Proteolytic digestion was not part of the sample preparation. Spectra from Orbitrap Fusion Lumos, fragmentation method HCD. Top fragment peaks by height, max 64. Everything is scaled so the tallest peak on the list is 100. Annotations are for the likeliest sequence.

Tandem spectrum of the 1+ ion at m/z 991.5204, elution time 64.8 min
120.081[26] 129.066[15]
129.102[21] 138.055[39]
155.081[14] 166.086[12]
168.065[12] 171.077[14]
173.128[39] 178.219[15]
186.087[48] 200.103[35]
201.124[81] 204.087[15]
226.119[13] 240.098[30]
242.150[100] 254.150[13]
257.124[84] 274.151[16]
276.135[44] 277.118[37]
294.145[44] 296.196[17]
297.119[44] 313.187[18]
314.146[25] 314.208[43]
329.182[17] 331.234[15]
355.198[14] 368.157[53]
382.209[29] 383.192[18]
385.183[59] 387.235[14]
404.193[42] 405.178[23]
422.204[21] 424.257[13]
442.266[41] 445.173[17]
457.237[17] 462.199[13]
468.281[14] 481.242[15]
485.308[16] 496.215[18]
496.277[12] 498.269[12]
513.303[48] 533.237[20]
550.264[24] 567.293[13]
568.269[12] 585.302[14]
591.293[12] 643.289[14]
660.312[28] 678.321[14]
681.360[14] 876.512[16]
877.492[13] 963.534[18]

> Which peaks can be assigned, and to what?
166.086 -> y1 | 294.145 -> y2 | 422.204 -> y3 | 550.264 -> y5 | 678.321 -> y6 | 201.124 -> b2 | 314.208 -> b3 | 442.266 -> b4 | 513.303 -> b5 | 276.135 -> y2-H2O | 404.193 -> y3-H2O | 462.199 -> y4-NH3 | 533.237 -> y5-NH3 | 424.257 -> b4-H2O | 496.277 -> b5-NH3 | 681.360 -> b7-NH3 | 173.128 -> a2 | 485.308 -> a5 | 257.124 -> int QAG | 313.187 -> int IQA | 314.146 -> int GQQ | 385.183 -> int QAGQ | 120.081 -> imm F

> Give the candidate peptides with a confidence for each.
SLIQAGQQF [99%]

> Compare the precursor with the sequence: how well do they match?
Calc. m/z 991.5207, error -0.3 ppm.

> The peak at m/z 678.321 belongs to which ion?
You are looking at y6 at m/z 678.321, which corresponds to the last 6 residues (QAGQQF), charge 1+.

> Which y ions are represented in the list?
y1, y2, y3, y5 and y6.